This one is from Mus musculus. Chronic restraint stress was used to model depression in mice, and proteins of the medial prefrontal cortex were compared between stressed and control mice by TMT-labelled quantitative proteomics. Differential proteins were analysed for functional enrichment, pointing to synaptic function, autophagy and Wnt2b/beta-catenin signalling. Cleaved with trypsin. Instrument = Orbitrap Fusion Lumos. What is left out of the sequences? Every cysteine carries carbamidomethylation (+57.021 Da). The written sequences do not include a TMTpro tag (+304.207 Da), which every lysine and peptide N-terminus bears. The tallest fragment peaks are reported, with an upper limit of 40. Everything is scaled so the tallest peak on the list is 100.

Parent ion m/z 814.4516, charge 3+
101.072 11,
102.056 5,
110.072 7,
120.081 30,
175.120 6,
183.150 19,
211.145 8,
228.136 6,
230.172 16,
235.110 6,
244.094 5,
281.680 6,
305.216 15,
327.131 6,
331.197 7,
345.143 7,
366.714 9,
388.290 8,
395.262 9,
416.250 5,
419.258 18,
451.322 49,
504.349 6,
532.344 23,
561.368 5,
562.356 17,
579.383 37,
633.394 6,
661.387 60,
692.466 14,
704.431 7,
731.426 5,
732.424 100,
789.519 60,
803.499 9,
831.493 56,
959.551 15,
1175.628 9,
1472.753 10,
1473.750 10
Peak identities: y1 +K (451.322), y2 +Q (579.383), y3 +L (692.466), y4 +P (789.519), y4++ (395.262), b1 +N (419.258), b2 +L (532.344), b3 +E (661.387), b4 +A (732.424), b5 +V (831.493), b6 +Q (959.551), b8 +TD (1175.628), y2-H2O (561.368), y2-NH3 (562.356), y2-NH3++ (281.680), a2 (504.349), a3 (633.394), a4 (704.431), a5 (803.499), internal PL-CO (183.150), internal PL (211.145), internal VQ (228.136), internal FS (235.110), internal NE (244.094), internal QTD-H2O (327.131), internal QTD (345.143), imm Q (101.072), imm E (102.056), imm F (120.081), intact tag (305.216)
Top candidate: NLEAVQTDFSNEPLQK (prob. 0.90)
Mods: only the fixed ones
Intensity explained: 88%
Bond coverage: 11 of 15
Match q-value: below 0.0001
Source protein: Guanine nucleotide-exchange factor SEC12 (Preb, Q9WUQ2)
Protein positions: 143-158
Precursor neutral mass: 2440.333 Da